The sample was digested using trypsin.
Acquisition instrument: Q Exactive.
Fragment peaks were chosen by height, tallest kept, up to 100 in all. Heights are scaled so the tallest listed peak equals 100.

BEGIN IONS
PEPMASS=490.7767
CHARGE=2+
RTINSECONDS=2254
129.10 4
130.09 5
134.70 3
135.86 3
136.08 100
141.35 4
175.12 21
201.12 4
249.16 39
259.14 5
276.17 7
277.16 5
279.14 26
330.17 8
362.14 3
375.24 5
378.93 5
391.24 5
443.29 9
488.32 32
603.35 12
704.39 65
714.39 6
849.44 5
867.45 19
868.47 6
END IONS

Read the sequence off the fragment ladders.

In neutral form, the 2+ precursor at m/z 490.7767 has a mass of 979.539 Da.

Starting from water plus a proton (19.018), the y series reads from the C-terminus:
y1 175.12: +156.10 = R
y2 276.17: +101.05 = T
y3 375.24: +99.07 = V
y4 488.32: +113.08 = L/I
y5 603.35: +115.03 = D
y6 704.39: +101.04 = T
y7 867.45: +163.06 = Y
The whole peptide (MH+) lies 113.10 above the last y ion, matching L/I

Match = IYTDIVTR, mass (calc.) = 979.534 Da. The mass differences alone cannot distinguish L from I.

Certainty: 99%
Fragment ions: 136.08 [Y immonium], 175.12 [y1], 201.12 [internal VT], 249.16 [a2], 259.14 [b2-H2O], 276.17 [y2], 277.16 [b2], 330.17 [internal TDI], 375.24 [y3], 488.32 [y4], 603.35 [y5], 704.39 [y6], 849.44 [y7-H2O], 867.45 [y7]